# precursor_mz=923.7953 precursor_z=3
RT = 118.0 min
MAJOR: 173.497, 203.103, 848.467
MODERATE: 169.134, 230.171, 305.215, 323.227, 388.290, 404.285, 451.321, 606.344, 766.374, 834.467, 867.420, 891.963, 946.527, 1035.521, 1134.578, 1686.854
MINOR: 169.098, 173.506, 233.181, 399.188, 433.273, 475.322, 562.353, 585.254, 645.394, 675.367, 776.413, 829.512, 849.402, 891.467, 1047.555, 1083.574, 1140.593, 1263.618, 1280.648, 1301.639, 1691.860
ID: (tmtpro)-VSDC(cam)TPAVEK(tmtpro)PVSDADASEPS
Posterior probability: 99%
Modified residues: a TMTpro tag on the N-terminus, carbamidomethylation on C4 and a TMTpro tag on K10
Monoisotopic mass: 2768.3672 Da
Mass error: -1.1 ppm
Share of listed intensity explained: 61%
Backbone bonds with an ion: 12 of 20
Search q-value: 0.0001
Species: Mus musculus
Observed mass: 2768.364 Da
Peak assignments: y2 = 203.10 | b1 = 404.29 | b3 = 606.34 | b4 = 766.37 | b5 = 867.42 | b7 = 1035.52 | b8 = 1134.58 | b9 = 1263.62 | b10++ = 848.47 | b12++ = 946.53 | b14++ = 1047.56 | b16++ = 1140.59 | b5-H2O = 849.40 | internal PA = 169.10 | internal PVSD = 399.19 | internal EK(tmtpro) = 562.35 | internal PVSDAD = 585.25 | internal PAVEK(tmtpro) = 829.51 | intact tag = 305.22

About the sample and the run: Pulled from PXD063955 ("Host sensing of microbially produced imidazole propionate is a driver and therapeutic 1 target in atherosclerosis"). Material from Mus musculus was analysed. Proteins were digested with trypsin. How were the spectra acquired? On Orbitrap Fusion, using HCD.